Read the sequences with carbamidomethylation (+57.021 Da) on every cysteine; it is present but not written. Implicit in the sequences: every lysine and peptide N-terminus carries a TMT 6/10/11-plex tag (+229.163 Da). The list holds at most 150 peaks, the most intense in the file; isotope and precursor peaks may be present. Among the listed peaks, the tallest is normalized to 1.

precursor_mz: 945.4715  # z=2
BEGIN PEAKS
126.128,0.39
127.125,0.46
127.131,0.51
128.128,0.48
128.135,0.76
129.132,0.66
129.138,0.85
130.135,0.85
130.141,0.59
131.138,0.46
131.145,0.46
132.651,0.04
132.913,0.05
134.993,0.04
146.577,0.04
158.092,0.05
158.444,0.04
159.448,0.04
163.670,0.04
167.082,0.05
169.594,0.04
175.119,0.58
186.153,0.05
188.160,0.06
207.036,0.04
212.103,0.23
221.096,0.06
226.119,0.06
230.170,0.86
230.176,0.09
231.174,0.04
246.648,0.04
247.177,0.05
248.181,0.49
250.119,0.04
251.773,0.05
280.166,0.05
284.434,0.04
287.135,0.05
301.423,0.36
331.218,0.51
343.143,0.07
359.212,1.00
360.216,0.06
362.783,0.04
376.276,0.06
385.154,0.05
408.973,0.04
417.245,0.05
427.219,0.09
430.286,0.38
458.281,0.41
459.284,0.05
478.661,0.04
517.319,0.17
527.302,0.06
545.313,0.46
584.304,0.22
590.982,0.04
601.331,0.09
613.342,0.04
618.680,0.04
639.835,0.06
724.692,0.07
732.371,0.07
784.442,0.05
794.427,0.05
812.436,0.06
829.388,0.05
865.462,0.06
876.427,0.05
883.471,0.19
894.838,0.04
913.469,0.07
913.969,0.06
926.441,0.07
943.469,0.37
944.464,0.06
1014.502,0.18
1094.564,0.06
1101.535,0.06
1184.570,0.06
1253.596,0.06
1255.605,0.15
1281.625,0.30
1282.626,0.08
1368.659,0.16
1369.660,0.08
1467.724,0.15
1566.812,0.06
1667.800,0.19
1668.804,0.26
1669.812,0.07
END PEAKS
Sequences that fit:
- EVSPM[+15.9949]SAPNMPSIER (99%)
Modified residues: oxidation on M5
Calculated monoisotopic mass: 1888.9226 Da
Precursor mass error: +3.1 ppm
Share of listed intensity explained: 81%
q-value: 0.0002
Measured neutral mass: 1888.928 Da
Stretches of unproven order: P4-M5, P8-N9, P11-S12, I13-E14
Labelled peaks: 175.119 (y1), 417.245 (y3), 601.331 (y5), 732.371 (y6), 943.469 (y8), 1014.502 (y9), 1101.535 (y10), 359.212 (b1), 458.281 (b2), 545.313 (b3), 876.427 (b6), 158.092 (y1-NH3), 287.135 (y2-NH3), 584.304 (y5-NH3), 829.388 (y7-NH3), 926.441 (y8-NH3), 1184.570 (y11-CH4SO), 1281.625 (y12-CH4SO), 1467.724 (y14-CH4SO), 527.302 (b3-H2O), 812.436 (b6-CH4SO), 883.471 (b7-CH4SO), 1094.564 (b9-CH4SO), 1368.659 (b11-H2O), 331.218 (a1), 430.286 (a2), 517.319 (a3), 913.469 (precursor-CH4SO^2), 212.103 (PN internal), 343.143 (PNM internal), 427.219 (PSIE internal), 230.170 (intact tag), 126.128 (reporter), 127.125 (reporter), 127.131 (reporter), 128.128 (reporter), 128.135 (reporter), 129.132 (reporter), 129.138 (reporter), 130.135 (reporter), 130.141 (reporter), 131.138 (reporter), 131.145 (reporter), 231.174 (intact tag iso1), 360.216 (b1 iso1), 459.284 (b2 iso1), 913.969 (precursor-CH4SO^2 iso1), 944.464 (y8 iso1), 1282.626 (y12-CH4SO iso1), 1369.660 (b11-H2O iso1)

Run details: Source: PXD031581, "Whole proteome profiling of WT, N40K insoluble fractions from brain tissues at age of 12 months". The sample is from Mus musculus. Experimental condition: run type: fraction series; material: hippocampus; time: 12 months of age; extract: RIPA-insoluble fraction (8 M urea, 2% SDS); tmt mix: wild type and N40K transgenic; fraction: 35. For digestion, trypsin was used. The peptide ions were fragmented by HCD; the mass spectrometer was Q Exactive HF.